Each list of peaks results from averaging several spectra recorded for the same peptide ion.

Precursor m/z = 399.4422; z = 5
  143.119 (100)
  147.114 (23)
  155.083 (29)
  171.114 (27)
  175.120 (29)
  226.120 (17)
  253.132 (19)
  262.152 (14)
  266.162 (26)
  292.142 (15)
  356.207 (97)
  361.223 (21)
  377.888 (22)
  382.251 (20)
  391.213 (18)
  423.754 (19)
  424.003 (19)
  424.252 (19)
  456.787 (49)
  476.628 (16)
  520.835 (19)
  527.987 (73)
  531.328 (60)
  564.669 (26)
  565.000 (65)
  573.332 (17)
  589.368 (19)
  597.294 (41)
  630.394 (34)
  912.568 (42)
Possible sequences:
  IGIQPGHIHKPGKVGIVSR	0.99
Chemical formula: C90H153N29O22
Calculated monoisotopic mass: 1992.1745 Da
Share of listed intensity explained: 61%
Backbone bonds with an ion: 11 of 18
Protein match: Succinate--CoA ligase [ADP-forming] subunit alpha (sucD, P0AGE9)
Residues: 135-153
Species: Escherichia coli
Order not fixed by the main ion series: I1-G2, I3-Q4, P5-G6, H7-I8, P11-K13, G15-I16
Peak identities: a2 143.12 | y15+++ 527.99 | y5 531.33 | y9++ 456.79 | y9 912.57 | y6 630.39 | y1 175.12 | int. PG 155.08 | b2 171.11 | int. HK 266.16 | y3 361.22 | int. PGKV 382.25 | y10++ 520.84 | y11++ 589.37 | int. QP 226.12 | y13+++ 476.63 | int. PGH 292.14 | y2 262.15

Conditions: Sampled organism(s): Escherichia coli. Dissociation method: HCD.